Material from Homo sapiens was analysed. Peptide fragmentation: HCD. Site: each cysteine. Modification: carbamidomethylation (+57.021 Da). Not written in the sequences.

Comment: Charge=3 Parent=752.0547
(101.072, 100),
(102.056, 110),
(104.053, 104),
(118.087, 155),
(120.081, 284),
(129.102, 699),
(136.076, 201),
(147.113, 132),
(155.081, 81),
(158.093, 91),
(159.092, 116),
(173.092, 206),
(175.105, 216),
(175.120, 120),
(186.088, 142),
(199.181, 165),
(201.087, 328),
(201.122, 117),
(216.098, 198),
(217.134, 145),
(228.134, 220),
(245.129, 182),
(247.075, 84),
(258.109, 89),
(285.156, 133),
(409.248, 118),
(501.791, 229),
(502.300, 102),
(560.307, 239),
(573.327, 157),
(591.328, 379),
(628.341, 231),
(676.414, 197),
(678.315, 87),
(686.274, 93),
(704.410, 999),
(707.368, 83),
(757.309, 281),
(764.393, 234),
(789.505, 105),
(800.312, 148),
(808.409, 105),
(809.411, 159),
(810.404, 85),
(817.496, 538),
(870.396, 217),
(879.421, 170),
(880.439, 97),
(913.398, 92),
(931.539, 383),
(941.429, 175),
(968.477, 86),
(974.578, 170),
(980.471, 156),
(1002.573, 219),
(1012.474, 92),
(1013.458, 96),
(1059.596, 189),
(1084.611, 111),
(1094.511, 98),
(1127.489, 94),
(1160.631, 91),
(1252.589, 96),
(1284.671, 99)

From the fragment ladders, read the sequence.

The precursor sits at m/z 752.0547 with charge 3+, so the neutral mass is 2253.142 Da.

y ions in order from the C-terminus, measured from water plus a proton (19.018):
y1 118.087: +99.069 = V
y2 175.105: +57.018 = G
y ion 560.307: +385.202 = a gap (residues unknown)
y ion 707.368: +147.061 = F
y ion 764.393: +57.025 = G
y ion 879.421: +115.028 = D
y ion 980.471: +101.050 = T
y ion 1094.511: +114.040 = N
y ion 1252.589: +158.078 = a gap that could be A + S, or G + T
Step from the last y ion to MH+: 1001.56 = a gap (residues unknown)

b series, N-terminal end first, starting from the mass of a proton (1.007):
b ion 591.328: +590.321 = a gap (residues unknown)
b ion 704.410: +113.082 = L/I
b ion 817.496: +113.086 = L/I
b ion 931.539: +114.043 = N
b ion 1002.573: +71.034 = A
b ion 1059.596: +57.023 = G
b ion 1160.631: +101.035 = T

Putting the steps together: <gap 590.321>LLNAGTNTDGF<gap 385.202>GV. This is not a full sequence. L = Leu or Ile.

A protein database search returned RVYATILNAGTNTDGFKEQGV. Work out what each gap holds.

- RVYAT: calculated 590.318, observed 590.321
- KEQ: calculated 385.196, observed 385.202
Total: 2253.139 Da calculated, 2253.142 Da from the precursor.

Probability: 99%
Matched peaks:
m/z 101.072: Q immonium
m/z 102.056: E immonium
m/z 118.087: y1
m/z 120.081: b2-NH3++
m/z 136.076: Y immonium
m/z 155.081: internal AT-H2O
m/z 158.093: internal NA-CO
m/z 173.092: internal AT
m/z 175.105: y2
m/z 186.088: internal NA
m/z 201.122: b3-H2O++
m/z 216.098: internal TN
m/z 228.134: internal LN
m/z 258.109: internal EQ
m/z 285.156: y3-H2O
m/z 409.248: b7++
m/z 501.791: b9++
m/z 560.307: y5
m/z 591.328: b5
m/z 676.414: a6
m/z 704.410: b6
m/z 707.368: y6
m/z 764.393: y7
m/z 817.496: b7
m/z 879.421: y8
m/z 931.539: b8
m/z 974.578: a9
m/z 980.471: y9
m/z 1002.573: b9
m/z 1059.596: b10
m/z 1094.511: y10
m/z 1160.631: b11
m/z 1252.589: y12